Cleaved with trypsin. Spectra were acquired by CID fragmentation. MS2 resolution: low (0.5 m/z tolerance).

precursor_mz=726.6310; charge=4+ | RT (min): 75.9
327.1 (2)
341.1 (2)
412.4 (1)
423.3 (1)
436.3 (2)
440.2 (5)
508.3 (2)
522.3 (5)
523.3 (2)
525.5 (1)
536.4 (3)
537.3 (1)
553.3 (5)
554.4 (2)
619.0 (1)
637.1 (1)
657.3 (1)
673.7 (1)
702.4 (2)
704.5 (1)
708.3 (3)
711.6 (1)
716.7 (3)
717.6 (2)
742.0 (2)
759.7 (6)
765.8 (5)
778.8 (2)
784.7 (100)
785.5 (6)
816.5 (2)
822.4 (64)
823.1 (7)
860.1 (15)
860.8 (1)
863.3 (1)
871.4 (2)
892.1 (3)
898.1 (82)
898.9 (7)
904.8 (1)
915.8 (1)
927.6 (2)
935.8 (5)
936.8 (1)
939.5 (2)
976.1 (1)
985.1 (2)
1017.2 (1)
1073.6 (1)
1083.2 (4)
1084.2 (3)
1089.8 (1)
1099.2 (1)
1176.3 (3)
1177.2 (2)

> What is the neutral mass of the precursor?
That works out to 2902.495 Da: (m/z − 1.00728) × 4.

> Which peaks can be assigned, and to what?
y4	522.3
y5	708.3
y12^2+	742.0
y15^2+	927.6
y18^2+	1083.2
y20^2+	1176.3
y20^3+	784.7
y21^3+	822.4
y22^3+	860.1
y23^3+	898.1
b3	327.1
b4	440.2
b5	553.3
b15^2+	816.5
y4 isotope	523.3
b5 isotope	554.4

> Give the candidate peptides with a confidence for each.
VLNLLGEPVDNKEPIQASDYWPIHR 99%

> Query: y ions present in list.
y4, y5, y12, y15, y18, y20, y21, y22 and y23.

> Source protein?
ATP synthase subunit beta (atpD, A0A1M6BYC6, Butyrivibrio fibrisolvens), residues 91 to 115.

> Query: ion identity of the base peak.
The peak at m/z 784.7 belongs to y20^3+, i.e. the last 20 residues (GEPVDNKEPIQASDYWPIHR), charge 3+.

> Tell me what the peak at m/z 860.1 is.
mz=860.1; ion=y22^3+; description=the last 22 residues (LLGEPVDNKEPIQASDYWPIHR), charge 3+